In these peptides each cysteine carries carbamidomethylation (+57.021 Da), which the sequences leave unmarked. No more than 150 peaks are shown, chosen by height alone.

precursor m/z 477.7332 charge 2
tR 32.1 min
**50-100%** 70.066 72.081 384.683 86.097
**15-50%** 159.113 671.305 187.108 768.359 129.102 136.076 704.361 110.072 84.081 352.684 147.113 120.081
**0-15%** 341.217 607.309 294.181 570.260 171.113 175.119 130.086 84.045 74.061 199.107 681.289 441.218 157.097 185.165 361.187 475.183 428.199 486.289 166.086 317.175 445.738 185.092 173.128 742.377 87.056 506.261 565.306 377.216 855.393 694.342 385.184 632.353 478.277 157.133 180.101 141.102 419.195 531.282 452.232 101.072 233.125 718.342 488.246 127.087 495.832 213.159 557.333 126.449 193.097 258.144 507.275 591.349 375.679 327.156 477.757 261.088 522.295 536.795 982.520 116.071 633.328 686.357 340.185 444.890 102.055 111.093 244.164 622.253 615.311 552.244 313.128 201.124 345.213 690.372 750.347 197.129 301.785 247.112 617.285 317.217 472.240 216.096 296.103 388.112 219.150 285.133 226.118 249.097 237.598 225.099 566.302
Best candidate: VSPTEM(ox)FK
How sure: 99%
Other contenders: n/a
Calculated mass: 953.4528 Da
Bonds covered: 7 of 7
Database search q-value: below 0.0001
Protein match: cysteine--tRNA ligase (SMACR_03362, A0A8S8ZV43)
Location: 796-803
Measured neutral mass: 953.452 Da
Assigned peaks: imm. P at 70.066, imm. V at 72.081, imm. T at 74.061, imm. E-H2O at 84.045, imm. K-NH3 at 84.081, imm. E at 102.055, imm. F at 120.081, y1-H2O at 129.102, y1-NH3 at 130.086, y1 at 147.113, int(SP-CO) at 157.097, a2 at 159.113, int(PT-CO) at 171.113, int(SP) at 185.092, b2 at 187.108, int(PT) at 199.107, y2 at 294.181, y6-CH4SO²⁺ at 352.684, y6-H2O²⁺ at 375.679, y3-CH4SO at 377.216, y6²⁺ at 384.683, y6²⁺ isotope at 385.184, y7-H2O²⁺ at 419.195, y7²⁺ at 428.199, y3 at 441.218, precursor-CH4SO²⁺ at 445.738, int(PTEM(ox)) at 475.183, y4-CH4SO at 506.261, y4-H2O at 552.244, y4 at 570.260, y5-CH4SO at 607.309, int(PTEM(ox)F) at 622.253, y5 at 671.305, y6-CH4SO at 704.361, y6-H2O at 750.347, y6 at 768.359, y7 at 855.393

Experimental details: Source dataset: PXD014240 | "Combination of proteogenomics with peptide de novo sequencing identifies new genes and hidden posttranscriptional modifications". Sample organism: Sordaria macrospora. Sample conditions: strain: R19027 (wild type); genotype: wild type; genome: PRJNA391581; material: mycelium; time: 7 days; medium: BMM liquid medium; method: trypsin digestion, pH 8. Proteolysis was carried out with trypsin.